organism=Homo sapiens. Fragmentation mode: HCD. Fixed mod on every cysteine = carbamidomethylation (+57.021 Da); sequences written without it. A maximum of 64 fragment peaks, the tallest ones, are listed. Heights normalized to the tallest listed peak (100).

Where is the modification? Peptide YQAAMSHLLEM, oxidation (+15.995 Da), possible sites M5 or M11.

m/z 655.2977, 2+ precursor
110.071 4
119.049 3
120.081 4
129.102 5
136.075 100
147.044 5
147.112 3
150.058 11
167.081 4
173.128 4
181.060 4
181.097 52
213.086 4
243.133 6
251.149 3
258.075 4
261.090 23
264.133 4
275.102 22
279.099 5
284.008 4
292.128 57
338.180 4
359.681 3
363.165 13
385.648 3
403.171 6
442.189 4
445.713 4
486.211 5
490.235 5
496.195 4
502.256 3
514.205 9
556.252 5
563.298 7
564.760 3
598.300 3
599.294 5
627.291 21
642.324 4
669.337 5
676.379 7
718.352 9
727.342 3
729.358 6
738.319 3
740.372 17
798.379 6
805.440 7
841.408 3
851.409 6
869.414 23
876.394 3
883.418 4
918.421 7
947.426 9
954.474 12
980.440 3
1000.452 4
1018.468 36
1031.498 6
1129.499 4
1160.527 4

The residue carrying it is M5: YQAAM[Oxidation]SHLLEM. Looking at y1 at 150.058, b8 at 918.421 and b9 at 1031.498, the match is with M5, not with M11.

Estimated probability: 99%
Peaks accounted for: [(110.071, "imm H"), (136.075, "imm Y"), (150.058, "y1"), (243.133, "internal LE"), (251.149, "internal HL"), (261.090, "y2-H2O"), (264.133, "a2"), (275.102, "b2-NH3"), (279.099, "y2"), (292.128, "b2"), (338.180, "internal SHL"), (363.165, "b3"), (403.171, "b7 2+"), (564.760, "y10-H2O 2+"), (642.324, "y5"), (729.358, "y6"), (876.394, "y7"), (918.421, "b8"), (947.426, "y8"), (954.474, "y9-CH4SO"), (1000.452, "y9-H2O"), (1018.468, "y9"), (1031.498, "b9"), (1129.499, "y10-NH3"), (1160.527, "b10")]